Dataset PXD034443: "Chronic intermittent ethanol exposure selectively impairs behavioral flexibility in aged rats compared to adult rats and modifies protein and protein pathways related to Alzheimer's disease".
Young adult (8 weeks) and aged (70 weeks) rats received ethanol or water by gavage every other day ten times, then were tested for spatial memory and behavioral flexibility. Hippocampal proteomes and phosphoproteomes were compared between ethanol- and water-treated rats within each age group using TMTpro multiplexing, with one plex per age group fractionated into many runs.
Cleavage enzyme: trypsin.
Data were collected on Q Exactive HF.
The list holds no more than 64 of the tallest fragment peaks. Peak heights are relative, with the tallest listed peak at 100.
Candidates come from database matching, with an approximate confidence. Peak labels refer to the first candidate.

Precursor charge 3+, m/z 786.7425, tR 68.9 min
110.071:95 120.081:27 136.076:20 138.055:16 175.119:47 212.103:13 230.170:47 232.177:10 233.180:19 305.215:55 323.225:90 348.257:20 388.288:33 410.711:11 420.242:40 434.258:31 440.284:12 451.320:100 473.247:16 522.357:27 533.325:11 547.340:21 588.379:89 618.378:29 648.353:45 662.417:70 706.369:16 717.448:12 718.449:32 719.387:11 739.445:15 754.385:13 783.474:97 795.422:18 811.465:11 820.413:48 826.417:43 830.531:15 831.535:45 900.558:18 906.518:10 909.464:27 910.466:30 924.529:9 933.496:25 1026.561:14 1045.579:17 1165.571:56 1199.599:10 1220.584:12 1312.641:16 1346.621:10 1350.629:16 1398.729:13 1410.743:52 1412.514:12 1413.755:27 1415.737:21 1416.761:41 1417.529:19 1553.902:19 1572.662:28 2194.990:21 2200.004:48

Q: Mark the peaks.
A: 175.119 [y1]; 473.247 [y4]; 826.417 [y7]; 1165.571 [y10]; 1312.641 [y11]; 434.258 [b1]; 706.369 [b4]; 820.413 [b5]; 933.496 [b6]; 120.081 [imm. F]; 305.215 [cleaved tag]

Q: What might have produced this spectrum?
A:
1. [TMTpro]-EGSQNLLFPNQPQQPNSR - very high, 99%

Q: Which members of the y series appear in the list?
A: y1, y4, y7, y10 and y11.

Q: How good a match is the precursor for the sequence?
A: Against the calculated m/z of 786.7422, the error is +0.3 ppm.